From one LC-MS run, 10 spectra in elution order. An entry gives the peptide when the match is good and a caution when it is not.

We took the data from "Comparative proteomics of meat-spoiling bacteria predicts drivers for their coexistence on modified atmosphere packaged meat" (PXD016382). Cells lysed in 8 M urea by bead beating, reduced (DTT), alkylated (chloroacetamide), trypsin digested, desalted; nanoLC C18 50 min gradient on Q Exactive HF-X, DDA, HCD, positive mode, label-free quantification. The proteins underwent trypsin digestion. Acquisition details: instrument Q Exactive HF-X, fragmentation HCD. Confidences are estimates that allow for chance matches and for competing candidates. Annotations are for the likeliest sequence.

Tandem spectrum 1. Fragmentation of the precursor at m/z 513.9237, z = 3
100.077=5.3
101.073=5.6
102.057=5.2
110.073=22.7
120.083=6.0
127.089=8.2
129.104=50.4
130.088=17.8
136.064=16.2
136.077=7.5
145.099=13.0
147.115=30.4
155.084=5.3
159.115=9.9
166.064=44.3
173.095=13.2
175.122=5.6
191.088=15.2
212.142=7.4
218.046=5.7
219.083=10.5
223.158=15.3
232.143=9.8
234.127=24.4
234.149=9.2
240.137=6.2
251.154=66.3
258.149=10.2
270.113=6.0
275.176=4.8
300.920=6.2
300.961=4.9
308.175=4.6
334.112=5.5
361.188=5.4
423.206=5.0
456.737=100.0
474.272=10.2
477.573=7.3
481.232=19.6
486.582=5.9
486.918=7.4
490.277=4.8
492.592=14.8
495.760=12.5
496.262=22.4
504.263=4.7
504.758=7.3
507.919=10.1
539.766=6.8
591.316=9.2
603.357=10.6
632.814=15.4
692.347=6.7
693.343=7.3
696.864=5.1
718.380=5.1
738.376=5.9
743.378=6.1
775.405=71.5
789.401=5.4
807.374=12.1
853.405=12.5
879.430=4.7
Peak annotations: y1+ +K 147.12, y2+ +S 234.15, y5+ +EEV 591.32, y9++ 539.77, y10++ +W 632.81, y11++ +K 696.86, y1-H2O+ 129.10, y1-NH3+ 130.09, b2-CH4SO+ 212.14, precursor-CH4SO+++ 492.59, precursor-H2O+++ 507.92, immonium E 102.06
Candidate: M[Oxidation]KWETEKEEVSK (good, 90%)
Error: +13.4 ppm
Order taken from the database: E4-K7, E8-V10
Apparently also in the isolation window: M[Oxidation]ADAM[Oxidation]IEGR (2+), giving y1+ 175.12, b2+ 219.08, y2+ 232.14, b3+ 334.11, y3+ 361.19, y4+ 474.27, y6+ 692.35, y7+ 807.37

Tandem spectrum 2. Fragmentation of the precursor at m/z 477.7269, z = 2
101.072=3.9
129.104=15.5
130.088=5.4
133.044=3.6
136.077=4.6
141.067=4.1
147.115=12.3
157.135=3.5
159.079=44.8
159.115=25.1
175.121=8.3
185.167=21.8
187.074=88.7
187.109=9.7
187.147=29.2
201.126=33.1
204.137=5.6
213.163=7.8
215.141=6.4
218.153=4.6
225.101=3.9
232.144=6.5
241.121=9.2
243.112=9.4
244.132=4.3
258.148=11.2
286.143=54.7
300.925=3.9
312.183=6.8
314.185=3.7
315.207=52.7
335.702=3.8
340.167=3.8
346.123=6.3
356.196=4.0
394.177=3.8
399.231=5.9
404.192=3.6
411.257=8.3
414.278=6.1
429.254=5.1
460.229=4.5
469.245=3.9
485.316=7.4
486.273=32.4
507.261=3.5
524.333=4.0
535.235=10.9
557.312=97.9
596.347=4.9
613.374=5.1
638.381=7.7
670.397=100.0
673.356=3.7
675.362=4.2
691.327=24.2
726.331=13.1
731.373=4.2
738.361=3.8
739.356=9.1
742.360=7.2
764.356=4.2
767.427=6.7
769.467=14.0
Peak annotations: y1+ +K 147.12, y2+ +A 218.15, y6+ 726.33, y1-H2O+ 129.10, y1-NH3+ 130.09, a2+ 201.13, immonium C(cam) 133.04, immonium Y 136.08
Candidate: DIC[Carbamidomethyl]NAYAK (good, 90%)
Error: +12.1 ppm
Protein match: Glycosyltransferase 2-like domain-containing protein (CKN69_01965, A0A2R7ZYX1)
Order taken from the database: D1-I2, C3-Y6

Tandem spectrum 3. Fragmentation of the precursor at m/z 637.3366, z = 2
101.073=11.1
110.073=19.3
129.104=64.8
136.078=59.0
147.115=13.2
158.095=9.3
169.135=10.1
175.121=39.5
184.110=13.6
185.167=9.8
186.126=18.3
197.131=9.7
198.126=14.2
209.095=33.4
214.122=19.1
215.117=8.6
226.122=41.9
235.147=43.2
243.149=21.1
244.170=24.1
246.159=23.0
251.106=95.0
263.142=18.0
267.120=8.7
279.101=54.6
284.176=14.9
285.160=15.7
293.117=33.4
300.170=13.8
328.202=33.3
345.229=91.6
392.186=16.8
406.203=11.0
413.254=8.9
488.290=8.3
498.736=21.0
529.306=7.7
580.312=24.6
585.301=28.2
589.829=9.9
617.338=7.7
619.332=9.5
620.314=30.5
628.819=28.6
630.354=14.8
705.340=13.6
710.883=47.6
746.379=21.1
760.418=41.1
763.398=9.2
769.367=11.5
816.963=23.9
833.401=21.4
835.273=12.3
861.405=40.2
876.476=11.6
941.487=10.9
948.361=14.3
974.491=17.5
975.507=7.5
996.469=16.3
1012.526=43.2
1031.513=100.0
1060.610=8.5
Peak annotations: y1+ +R 175.12, y2+ +A 246.16, y4+ +IE 488.29, y5+ +E 617.34, y6+ +E 746.38, y7+ +D 861.41, y8+ +I 974.49, y9+ +G 1031.51, y10++ +K 580.31, b2+ +NK 243.15, b3+ +G 300.17, b4+ +I 413.25, y1-NH3+ 158.10, b2-NH3+ 226.12, precursor-NH3++ 628.82
Candidate: NKGIDEEIEAR (good, 90%)
Error: +21.7 ppm
Protein match: Oleate hydratase (CKN69_12290, A0A7Z8G3I6)
Order taken from the database: I8-E9

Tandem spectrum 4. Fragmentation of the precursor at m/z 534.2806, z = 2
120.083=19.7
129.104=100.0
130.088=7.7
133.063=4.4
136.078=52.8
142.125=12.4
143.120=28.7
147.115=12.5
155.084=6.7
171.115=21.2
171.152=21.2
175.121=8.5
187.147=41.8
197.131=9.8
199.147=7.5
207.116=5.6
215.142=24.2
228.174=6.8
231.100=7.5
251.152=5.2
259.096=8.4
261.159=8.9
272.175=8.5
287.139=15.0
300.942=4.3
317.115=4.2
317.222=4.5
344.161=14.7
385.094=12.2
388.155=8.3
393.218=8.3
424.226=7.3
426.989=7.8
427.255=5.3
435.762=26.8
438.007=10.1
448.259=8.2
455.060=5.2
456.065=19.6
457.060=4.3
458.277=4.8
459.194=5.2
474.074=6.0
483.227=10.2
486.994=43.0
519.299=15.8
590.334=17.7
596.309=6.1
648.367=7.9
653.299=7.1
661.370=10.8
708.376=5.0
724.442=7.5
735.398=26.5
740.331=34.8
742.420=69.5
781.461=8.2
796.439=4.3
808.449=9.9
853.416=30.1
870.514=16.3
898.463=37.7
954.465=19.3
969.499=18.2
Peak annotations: y1+ +K 147.12, y2+ +N 261.16, y3+ +Y 424.23, y5+ +ND 653.30, y6+ +S 740.33, y7+ +I 853.42, y8+ +T 954.47, b2+ +IT 215.14, y1-H2O+ 129.10, y1-NH3+ 130.09, b2-H2O+ 197.13, a2+ 187.15, int(SND) 317.12, immonium Y 136.08
Candidate: ITISNDYNK (firm, 99%)
Error: +16.1 ppm
Protein match: Uncharacterized protein (CKN69_01960, A0A2R7ZZM8)
Order taken from the database: N5-D6
Apparently also in the isolation window: EEFAAAATTR (2+), giving y1+ 175.12, b2+ 259.10, y4+ 448.26, y5+ 519.30, y6+ 590.33, y7+ 661.37

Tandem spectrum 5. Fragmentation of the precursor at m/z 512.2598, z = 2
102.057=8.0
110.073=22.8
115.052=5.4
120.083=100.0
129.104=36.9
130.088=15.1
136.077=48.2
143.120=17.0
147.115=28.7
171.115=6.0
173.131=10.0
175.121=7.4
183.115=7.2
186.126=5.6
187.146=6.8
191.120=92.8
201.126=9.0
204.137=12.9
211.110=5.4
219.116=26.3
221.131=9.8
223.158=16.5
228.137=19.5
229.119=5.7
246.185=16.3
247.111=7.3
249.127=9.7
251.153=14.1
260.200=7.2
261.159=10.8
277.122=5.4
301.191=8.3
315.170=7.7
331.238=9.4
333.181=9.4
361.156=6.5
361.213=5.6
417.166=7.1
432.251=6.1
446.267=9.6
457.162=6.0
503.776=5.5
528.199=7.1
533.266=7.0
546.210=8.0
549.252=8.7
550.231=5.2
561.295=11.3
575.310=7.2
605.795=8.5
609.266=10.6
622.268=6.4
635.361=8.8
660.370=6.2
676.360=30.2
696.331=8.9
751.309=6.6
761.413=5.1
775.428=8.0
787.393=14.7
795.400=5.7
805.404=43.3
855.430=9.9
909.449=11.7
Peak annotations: y1+ +K 147.12, y2+ +I 260.20, y3+ +A 331.24, y4+ +D 446.27, y5+ +E 575.31, y6+ +T 676.36, y7+ +E 805.40, b2+ +AF 219.12, y1-H2O+ 129.10, y1-NH3+ 130.09, y7-H2O+ 787.39, a2+ 191.12, int(FE-CO) 249.13, int(FE) 277.12, int(TEDA) 417.17, immonium E 102.06, immonium F 120.08
Candidate: AFETEDAIK (firm, 99%)
Error: +12.7 ppm
Protein match: Deoxyribose-phosphate aldolase (deoC, A0AAW8RDN6)
Order taken from the database: A1-F2
Apparently also in the isolation window: HIGEDGYTVEVEGK (3+), giving y2+ 204.14, b2+ 251.15, y3+ 333.18, y4+ 432.25, y5+ 561.30, y6+ 660.37, y7+ 761.41

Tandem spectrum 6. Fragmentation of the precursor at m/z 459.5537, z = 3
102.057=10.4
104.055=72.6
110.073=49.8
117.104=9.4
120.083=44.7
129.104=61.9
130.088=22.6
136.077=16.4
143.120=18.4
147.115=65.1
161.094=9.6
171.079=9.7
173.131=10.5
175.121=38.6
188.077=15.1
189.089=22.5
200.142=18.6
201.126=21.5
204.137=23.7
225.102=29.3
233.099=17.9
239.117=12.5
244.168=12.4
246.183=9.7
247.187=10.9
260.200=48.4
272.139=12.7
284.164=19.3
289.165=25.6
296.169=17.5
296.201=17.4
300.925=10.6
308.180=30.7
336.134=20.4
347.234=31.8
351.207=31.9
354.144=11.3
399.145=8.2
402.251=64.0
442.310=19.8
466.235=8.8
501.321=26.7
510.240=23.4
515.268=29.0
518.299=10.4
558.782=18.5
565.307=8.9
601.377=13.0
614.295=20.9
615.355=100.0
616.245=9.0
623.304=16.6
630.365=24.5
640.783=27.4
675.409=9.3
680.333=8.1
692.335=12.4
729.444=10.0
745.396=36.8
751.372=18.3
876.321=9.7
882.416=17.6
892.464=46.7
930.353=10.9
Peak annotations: y1+ +R 175.12, y2+ +N 289.17, y3+ +I 402.25, y4+ +V 501.32, y5+ +E 630.37, y6+ +D 745.40, y7+ +F 892.46, y8++ +H 515.27, y9++ +S 558.78, y10++ +E 623.30, y2-NH3+ 272.14, y10-H2O++ 614.30, a2+ 233.10, int(ESH-H2O) 336.13, int(ESH) 354.14, immonium E 102.06, immonium M 104.06, immonium H 110.07, immonium F 120.08
Candidate: MESHFDEVINR (firm, 99%)
Error: +14.7 ppm
Order taken from the database: none
Apparently also in the isolation window: VC[Carbamidomethyl]THMADVDFGK (3+), giving y1+ 147.12, y2+ 204.14, y3+ 351.21, y4+ 466.24, y5+ 565.31, y6+ 680.33, y7+ 751.37, y8+ 882.42

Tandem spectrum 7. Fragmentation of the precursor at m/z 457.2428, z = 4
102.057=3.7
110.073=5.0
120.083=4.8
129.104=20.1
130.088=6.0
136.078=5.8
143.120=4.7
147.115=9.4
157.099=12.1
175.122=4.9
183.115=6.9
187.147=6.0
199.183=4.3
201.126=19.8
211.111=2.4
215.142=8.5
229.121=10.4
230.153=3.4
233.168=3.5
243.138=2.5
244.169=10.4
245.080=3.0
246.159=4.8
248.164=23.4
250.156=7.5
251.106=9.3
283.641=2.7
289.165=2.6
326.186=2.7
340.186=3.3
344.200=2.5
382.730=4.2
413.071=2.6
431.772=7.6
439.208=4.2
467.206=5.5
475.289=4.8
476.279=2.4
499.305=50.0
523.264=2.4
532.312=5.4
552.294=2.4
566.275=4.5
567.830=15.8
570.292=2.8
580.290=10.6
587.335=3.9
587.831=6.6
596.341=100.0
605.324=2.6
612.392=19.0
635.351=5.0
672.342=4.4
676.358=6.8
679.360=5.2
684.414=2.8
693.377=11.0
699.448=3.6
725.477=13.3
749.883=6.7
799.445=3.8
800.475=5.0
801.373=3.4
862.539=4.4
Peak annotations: y1+ +K 147.12, y2+ +T 248.16, y4+ +LD 476.28, y5+ +E 605.32, y6+ +A 676.36, y13++ 749.88, b2+ +VE 229.12, y1-H2O+ 129.10, y1-NH3+ 130.09, y2-H2O+ 230.15, b2-H2O+ 211.11, a2+ 201.13, immonium E 102.06, immonium H 110.07
Candidate: VEVDEAKEHLAELDTK (good, 90%)
Error: +17.3 ppm
Protein match: Septation ring formation regulator EzrA (ezrA, A0A7Z8CXH2)
Order taken from the database: V1-E2, D4-L10, L13-D14

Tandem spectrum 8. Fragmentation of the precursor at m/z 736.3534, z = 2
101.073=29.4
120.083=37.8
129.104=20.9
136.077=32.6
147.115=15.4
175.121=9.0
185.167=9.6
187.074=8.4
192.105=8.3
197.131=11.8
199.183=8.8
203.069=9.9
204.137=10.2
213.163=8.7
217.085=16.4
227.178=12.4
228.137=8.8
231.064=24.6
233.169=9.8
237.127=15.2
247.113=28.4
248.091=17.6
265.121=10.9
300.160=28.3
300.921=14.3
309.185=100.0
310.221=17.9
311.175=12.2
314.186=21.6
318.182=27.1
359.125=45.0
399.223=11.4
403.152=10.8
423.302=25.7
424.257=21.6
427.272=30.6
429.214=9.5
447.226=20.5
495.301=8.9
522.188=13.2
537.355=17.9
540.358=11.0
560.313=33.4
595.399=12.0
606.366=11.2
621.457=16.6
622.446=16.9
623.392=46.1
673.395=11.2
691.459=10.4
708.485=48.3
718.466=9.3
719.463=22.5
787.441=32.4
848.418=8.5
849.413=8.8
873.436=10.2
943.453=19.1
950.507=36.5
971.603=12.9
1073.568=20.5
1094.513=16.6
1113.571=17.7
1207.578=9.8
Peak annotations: y1+ +K 147.12, y2+ +G 204.14, y3+ +N 318.18, y4+ +E 447.23, y5+ +L 560.31, y6+ +I 673.40, y7+ +N 787.44, y8+ +Y 950.51, y9+ +Y 1113.57, b2+ +DD 231.06, b3+ +Q 359.13, b4+ +Y 522.19, y1-H2O+ 129.10, y4-H2O+ 429.21, a2+ 203.07, immonium Q 101.07, immonium Y 136.08
Candidate: DDQYYNILENGK (good, 90%)
Error: +20.1 ppm
Protein match: Cell division protein DivIB (divIB, A0AAW8R8M2)
Order taken from the database: none

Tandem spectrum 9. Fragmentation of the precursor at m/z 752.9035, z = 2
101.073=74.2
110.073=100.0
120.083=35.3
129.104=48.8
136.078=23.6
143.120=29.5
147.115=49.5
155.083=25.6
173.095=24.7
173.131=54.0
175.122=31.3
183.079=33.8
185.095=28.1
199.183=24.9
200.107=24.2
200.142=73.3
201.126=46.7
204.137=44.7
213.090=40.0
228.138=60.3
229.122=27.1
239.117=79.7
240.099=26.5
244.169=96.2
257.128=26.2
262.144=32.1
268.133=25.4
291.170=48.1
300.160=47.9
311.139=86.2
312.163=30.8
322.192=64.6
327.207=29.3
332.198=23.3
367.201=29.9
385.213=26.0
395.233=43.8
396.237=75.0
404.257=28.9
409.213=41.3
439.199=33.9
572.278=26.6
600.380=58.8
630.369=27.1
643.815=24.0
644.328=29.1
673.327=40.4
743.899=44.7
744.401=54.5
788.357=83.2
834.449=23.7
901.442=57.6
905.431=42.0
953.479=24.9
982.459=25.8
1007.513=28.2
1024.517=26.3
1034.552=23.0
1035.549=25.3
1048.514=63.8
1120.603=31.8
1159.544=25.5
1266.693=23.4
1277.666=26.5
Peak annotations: y1+ +K 147.12, y2+ +G 204.14, y4+ +GA 332.20, y7+ +GLQ 630.37, y10+ +M[Oxidation]MV 1007.51, y11+ +I 1120.60, b2+ +SP 185.10, b4+ +TV 385.21, y1-H2O+ 129.10, b3-H2O+ 268.13, b4-H2O+ 367.20, precursor-H2O++ 743.90, precursor-NH3++ 744.40, immonium Q 101.07
Candidate: SPTVIM[Oxidation]MVGLQGAGK (tentative, 45%); SPTVIMM[Oxidation]VGLQGAGK (tentative, 40%)
Apparently also in the isolation window: EAQQFIDTYFDK (2+), giving y2+ 262.14, y3+ 409.21, y4+ 572.28, y5+ 673.33, y6+ 788.36, y7+ 901.44, y8+ 1048.51

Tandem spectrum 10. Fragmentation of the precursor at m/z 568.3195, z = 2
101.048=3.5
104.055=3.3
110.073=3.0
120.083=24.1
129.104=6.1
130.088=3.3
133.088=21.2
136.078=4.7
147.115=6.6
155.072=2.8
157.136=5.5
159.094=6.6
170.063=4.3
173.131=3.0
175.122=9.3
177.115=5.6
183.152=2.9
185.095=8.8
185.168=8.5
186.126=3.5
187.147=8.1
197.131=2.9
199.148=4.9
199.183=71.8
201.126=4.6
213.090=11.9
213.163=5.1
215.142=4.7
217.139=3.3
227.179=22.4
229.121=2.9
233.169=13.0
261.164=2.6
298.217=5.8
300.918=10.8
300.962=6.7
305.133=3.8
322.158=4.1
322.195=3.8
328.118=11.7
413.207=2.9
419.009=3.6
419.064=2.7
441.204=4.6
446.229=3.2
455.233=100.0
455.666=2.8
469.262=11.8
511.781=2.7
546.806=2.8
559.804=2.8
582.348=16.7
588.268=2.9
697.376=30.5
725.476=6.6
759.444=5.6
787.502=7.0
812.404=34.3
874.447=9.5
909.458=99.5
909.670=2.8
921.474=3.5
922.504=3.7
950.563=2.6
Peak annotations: y1+ +R 175.12, y2+ +F 322.20, y3+ +F 469.26, y4+ +L 582.35, y5+ +D 697.38, y6+ +D 812.40, y7+ +P 909.46, y7++ 455.23, b2+ +IL 227.18, y7-H2O++ 446.23, a2+ 199.18, precursor-NH3++ 559.80, int(PD-CO) 185.10, int(DL-CO) 201.13, int(PD) 213.09, int(DL) 229.12, int(LF-CO) 233.17, int(LF) 261.16, int(PDD) 328.12, int(LPDD) 441.20, immonium F 120.08
Candidate: ILPDDLFFR (firm, 99%)
Error: +15.0 ppm
Protein match: MFS transporter (CKN69_13130, A0A7Z8CWU3)
Order taken from the database: none